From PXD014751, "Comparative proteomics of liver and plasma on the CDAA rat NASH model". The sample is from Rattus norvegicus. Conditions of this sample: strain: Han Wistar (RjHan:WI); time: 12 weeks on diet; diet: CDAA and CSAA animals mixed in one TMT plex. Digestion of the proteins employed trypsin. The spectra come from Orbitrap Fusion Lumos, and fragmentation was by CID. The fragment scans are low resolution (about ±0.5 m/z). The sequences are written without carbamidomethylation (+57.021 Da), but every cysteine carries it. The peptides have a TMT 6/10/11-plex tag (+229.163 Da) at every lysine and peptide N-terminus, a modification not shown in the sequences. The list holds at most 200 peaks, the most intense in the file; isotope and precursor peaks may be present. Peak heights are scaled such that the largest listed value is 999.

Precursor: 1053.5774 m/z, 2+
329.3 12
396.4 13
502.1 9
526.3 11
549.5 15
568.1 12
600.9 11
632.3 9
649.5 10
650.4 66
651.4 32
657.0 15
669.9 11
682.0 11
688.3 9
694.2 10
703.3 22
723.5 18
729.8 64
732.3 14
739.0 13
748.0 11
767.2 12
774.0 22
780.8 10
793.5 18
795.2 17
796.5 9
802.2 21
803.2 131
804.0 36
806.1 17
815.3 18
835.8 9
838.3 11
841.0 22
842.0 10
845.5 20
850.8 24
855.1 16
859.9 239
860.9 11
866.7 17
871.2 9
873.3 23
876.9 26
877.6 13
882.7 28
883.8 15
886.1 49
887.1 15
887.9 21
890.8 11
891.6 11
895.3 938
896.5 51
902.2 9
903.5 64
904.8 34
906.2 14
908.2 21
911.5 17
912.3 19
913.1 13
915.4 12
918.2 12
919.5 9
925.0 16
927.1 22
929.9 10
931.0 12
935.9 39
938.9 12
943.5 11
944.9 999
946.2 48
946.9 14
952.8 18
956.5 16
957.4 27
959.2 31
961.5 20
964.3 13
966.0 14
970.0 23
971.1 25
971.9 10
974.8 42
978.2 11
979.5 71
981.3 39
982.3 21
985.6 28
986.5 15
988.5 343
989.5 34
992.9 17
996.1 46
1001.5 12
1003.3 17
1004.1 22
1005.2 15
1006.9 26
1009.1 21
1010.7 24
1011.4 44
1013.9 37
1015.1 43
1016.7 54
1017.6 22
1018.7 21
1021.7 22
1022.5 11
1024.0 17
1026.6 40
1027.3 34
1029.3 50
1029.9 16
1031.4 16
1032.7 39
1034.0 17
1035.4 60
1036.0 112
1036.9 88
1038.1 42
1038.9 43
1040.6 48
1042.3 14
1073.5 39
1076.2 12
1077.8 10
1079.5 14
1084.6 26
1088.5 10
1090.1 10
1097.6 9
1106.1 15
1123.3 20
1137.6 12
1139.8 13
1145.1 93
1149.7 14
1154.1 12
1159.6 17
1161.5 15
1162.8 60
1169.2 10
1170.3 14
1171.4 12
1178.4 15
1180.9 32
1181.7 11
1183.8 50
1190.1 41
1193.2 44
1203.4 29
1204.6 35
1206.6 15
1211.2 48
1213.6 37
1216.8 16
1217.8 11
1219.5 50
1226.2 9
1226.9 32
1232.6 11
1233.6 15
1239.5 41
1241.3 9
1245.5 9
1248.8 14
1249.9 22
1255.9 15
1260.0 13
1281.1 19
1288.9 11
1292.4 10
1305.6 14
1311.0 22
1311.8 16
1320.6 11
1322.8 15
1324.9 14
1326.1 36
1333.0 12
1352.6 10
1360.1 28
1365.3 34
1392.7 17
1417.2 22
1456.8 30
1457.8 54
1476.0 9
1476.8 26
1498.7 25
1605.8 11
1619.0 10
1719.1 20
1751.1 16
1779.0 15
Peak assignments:
y8: 803.2
y15: 1456.8
b4: 650.4
b7 +PGV: 903.5
b8 +L: 1016.7
b13-H2O: 1457.8
a8: 988.5
b4+i: 651.4
y8+i: 804.0
b8+i: 1017.6
Top candidate: VGYTPGVLTDATAELAVSL (confidence 0.85); alternatively something else (confidence 0.15)
Mods: only the fixed ones
Mass error: -2.7 ppm
Bond coverage: 4 of 18
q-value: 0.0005
Specificity: one end was not made by the enzyme
Residues whose order the peaks leave open: V1-T4, P5-V7, T9-A11, T12-L19